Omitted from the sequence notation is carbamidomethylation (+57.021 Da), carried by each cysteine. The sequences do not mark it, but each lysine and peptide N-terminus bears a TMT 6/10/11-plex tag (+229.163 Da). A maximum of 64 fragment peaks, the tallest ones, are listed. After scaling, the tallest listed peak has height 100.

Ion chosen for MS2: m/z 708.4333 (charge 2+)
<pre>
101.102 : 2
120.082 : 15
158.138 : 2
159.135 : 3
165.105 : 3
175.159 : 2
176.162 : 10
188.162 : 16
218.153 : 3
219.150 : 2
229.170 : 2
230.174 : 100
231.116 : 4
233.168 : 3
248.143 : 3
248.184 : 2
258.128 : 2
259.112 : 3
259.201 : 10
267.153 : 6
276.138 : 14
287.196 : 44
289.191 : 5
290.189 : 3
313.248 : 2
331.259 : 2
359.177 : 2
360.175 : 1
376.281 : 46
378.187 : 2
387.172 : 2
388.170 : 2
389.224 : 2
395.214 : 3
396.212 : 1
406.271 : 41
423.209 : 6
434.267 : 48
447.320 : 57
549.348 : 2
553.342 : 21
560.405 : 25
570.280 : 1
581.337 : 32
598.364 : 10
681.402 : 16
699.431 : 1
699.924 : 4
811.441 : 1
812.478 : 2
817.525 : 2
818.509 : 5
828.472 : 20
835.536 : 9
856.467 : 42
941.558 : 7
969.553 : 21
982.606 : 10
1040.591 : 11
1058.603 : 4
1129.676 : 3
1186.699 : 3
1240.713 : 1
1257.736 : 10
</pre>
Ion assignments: 230.174: tag ion, 447.320: y2, 434.267: b2, 376.281: y1, 287.196: b1, 856.467: b5, 406.271: a2, 581.337: b3, 560.405: y3, 969.553: b6, 553.342: a3, 828.472: a5, 120.082: imm F, 276.138: internal-FQ, 1040.591: b7, 259.201: a1, 982.606: y6, 835.536: y5, 941.558: a6, 423.209: internal-FFQ, 818.509: y5-NH3, 699.924: precursor-NH3++, 248.143: internal-FQ-CO, 1129.676: y7, 389.224: internal-QFI, 570.280: internal-FFQF, 699.431: precursor-H2O++
First choice: GFFQFIAK (near certain)
Chemical formula: C65[13C]8H108N12[15N]2O14
Error: +10.0 ppm
Cleavages seen: 6 of 7
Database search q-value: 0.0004
Protein match: 3-chloro-4-hydroxyphenylacetate reductive dehalogenase (cprA, P81594)
Location: 114-121
Neutral mass: 1414.852 Da

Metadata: The sample under study is from Desulfitobacterium hafniense DCB-2. Conditions of this sample: strain: DCB-2; material: cells; extract: OFF-Gel peptide fraction; fraction: 12. Digested with trypsin. Mass spectrometer: Orbitrap Fusion Lumos. Fragmentation method: HCD.